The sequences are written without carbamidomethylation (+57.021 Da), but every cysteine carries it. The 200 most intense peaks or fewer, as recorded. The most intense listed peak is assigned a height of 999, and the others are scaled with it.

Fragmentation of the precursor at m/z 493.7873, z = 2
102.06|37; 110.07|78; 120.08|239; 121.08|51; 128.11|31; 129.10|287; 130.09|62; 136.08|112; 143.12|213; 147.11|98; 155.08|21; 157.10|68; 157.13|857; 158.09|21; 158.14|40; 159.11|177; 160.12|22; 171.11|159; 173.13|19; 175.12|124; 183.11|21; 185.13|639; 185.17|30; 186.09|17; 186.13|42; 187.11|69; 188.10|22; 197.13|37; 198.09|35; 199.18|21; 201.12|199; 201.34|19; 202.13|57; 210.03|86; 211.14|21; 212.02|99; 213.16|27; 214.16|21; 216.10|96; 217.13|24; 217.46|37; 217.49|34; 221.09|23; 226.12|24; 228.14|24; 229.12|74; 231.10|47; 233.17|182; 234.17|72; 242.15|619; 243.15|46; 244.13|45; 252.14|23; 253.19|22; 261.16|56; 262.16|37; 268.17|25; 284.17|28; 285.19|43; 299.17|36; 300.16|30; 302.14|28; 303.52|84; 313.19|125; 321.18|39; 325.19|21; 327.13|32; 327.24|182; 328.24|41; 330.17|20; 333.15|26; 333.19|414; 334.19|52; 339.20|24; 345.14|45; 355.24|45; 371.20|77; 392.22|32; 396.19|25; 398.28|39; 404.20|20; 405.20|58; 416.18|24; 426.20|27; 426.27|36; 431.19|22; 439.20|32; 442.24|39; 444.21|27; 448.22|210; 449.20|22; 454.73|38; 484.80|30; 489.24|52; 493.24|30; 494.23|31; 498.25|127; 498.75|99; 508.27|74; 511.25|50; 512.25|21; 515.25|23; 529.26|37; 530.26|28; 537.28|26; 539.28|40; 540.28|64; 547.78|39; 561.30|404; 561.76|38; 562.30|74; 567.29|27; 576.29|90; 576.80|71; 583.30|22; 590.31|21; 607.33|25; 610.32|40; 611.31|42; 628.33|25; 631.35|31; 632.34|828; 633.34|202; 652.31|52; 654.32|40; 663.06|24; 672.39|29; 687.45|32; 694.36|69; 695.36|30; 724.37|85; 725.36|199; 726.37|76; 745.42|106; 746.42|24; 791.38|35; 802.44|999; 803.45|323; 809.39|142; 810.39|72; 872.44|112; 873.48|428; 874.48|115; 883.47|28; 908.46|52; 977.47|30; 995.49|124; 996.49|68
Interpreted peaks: y1 +K 147.11 | y2 +W 333.19 | y4 +VE 561.30 | y5 +A 632.34 | y6 +I 745.42 | b2 +(+42.01)-AK 242.15 | b3 +I 355.24 | b4 +A 426.27 | y1-H2O 129.10 | y1-NH3 130.09 | a2 214.16 | a3 327.24 | a4 398.28 | int. AVE 300.16 | E immonium 102.06 | b2 iso1 243.15 | a3 iso1 328.24 | y2 iso1 334.19 | y4 iso1 562.30 | y5 iso1 633.34 | y6 iso1 746.42
Possible sequences:
* (+42.01)-AKIAVEWK (75%)
* AK(+42.01)IAVEWK (15%)
The peaks do not settle the modification site.
Protein match: Cellobiose phosphorylase (KB449_18935, A0ABT6TJZ9)
Protein positions: 3-10
Measured neutral mass: 985.560 Da

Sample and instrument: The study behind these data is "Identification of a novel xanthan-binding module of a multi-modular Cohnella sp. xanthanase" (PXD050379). The sample material stems from Cohnella sp. Recorded for this sample: strain: 56 VKM B-36720; genome: JAZDQE000000000; material: culture supernatant (secretome); extract: in-gel tryptic digest. Digested with trypsin. The fragmentation method was HCD, and the measurements were made on Q Exactive HF.